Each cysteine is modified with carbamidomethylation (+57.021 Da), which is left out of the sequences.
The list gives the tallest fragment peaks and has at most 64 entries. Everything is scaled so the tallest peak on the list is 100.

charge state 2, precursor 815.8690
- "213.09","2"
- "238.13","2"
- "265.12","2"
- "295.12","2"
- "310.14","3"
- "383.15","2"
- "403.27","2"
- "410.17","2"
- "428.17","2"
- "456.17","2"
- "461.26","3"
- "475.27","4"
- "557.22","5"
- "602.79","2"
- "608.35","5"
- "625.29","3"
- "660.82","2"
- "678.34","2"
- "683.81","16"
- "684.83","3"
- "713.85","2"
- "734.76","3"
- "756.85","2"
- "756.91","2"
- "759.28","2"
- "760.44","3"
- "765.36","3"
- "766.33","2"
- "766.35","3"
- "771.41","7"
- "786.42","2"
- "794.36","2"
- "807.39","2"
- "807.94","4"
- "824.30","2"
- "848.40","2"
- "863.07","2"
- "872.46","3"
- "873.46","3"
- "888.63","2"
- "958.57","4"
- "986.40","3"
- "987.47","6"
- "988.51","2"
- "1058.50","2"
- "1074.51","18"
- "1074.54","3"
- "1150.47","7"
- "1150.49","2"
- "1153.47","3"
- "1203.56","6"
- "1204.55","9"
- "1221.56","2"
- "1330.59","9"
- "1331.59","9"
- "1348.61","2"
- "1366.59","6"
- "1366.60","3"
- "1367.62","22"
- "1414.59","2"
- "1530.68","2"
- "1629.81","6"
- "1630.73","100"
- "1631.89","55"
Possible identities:
1. TYYESDTYFKDAK 99%
Precursor mass error: +2.2 ppm; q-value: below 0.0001; Organism: Chryseobacterium nematophagum; Observed mass: 1629.723 Da; Residues the ladder does not order: T1-Y2, K10-K13
Interpreted peaks: 265.12 = b2, 410.17 = b3-H2O, 456.17 = internal-YYE, 461.26 = y4, 557.22 = b4, 608.35 = y5, 683.81 = y11(2+), 756.85 = y12-NH3(2+), 759.28 = b6, 771.41 = y6, 872.46 = y7, 873.46 = y7 13C, 987.47 = y8, 1074.51 = y9, 1203.56 = y10, 1204.55 = y10 13C, 1348.61 = y11-H2O, 1366.60 = y11, 1630.73 = precursor

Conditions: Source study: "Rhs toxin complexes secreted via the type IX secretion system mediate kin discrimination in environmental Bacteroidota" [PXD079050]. Derived from Chryseobacterium nematophagum. Sample details: material: culture supernatant (secreted proteins); genotype: wild type; time: overnight culture; extract: TCA precipitation. The peptides come from proteins digested with trypsin. The mass spectrometer was timsTOF HT.